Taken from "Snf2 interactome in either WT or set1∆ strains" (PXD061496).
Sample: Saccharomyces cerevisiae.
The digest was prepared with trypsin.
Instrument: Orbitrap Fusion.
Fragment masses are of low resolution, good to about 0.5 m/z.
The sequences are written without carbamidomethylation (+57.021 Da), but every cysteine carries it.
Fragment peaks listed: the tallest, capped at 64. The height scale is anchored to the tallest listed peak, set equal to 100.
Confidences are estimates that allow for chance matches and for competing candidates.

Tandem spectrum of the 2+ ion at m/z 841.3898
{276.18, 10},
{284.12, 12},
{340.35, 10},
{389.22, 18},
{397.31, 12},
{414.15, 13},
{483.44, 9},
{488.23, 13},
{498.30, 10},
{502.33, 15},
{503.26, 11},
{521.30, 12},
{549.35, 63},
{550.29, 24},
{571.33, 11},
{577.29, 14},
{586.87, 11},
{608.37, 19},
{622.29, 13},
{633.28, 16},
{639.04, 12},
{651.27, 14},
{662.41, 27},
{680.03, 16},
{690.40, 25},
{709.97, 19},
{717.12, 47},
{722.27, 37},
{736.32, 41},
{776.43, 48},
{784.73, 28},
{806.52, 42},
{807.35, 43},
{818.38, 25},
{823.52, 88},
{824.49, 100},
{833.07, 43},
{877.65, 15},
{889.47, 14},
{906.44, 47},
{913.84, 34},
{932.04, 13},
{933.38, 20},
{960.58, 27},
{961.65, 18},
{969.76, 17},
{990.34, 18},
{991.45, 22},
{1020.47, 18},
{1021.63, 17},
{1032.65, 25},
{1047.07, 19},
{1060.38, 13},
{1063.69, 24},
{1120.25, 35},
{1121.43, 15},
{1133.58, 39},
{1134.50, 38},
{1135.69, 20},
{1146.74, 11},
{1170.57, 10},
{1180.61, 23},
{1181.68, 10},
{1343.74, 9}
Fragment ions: 276.18 = y2 +EK, 549.35 = y4 +CI, 662.41 = y5 +L, 776.43 = y6 +N, 960.58 = y8 +LA, 1146.74 = y10 +DA, 651.27 = b6, 722.27 = b7 +A, 906.44 = b9 +LA, 1020.47 = b10 +N, 1133.58 = b11 +L, 633.28 = b6-H2O, 389.22 = b4-H2O or y3, 550.29 = y4 iso1, 961.65 = y8 iso1
Peptide: [Formyl]-SSFGEDALANLCIEK
Confidence: leaning, 70%
Alternatives: S[Formyl]SFGEDALANLCIEK [doubtful, 10%]; SS[Formyl]FGEDALANLCIEK [doubtful, 10%]
Positional isomers that this scan does not fully resolve.
Protein: Coatomer subunit beta (SEC26, P41810) | Residues: 916-930 | Protein's organism: Saccharomyces cerevisiae